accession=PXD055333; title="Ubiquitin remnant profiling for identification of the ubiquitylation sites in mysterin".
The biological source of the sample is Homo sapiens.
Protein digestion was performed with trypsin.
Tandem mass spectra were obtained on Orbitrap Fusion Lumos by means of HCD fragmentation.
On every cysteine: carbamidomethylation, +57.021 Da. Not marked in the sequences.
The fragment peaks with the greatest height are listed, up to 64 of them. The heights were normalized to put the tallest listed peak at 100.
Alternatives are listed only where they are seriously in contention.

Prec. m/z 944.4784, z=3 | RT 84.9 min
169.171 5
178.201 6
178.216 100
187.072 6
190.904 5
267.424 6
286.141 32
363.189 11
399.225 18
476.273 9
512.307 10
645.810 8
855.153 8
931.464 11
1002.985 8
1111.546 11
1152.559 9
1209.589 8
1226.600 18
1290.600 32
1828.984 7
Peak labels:
b3+ 286.141
y12+ 1290.600
y12-CH4SO+ 1226.600
b4+ 399.225
y3+ 363.189
b5+ 512.307
y4+ 476.273
y12++ 645.810
b2+ 187.072
Proposed sequence: DAVLLVFANK[+114.0429]QDLPNAM[+15.9949]NAAEITDK
Probability: 90%
Not ruled out: none
Mods: a diglycine remnant of ubiquitin on K10 and oxidation on M17
Monoisotopic mass: 2830.4171 Da
Mass error: -1.3 ppm
Matched intensity: 44%
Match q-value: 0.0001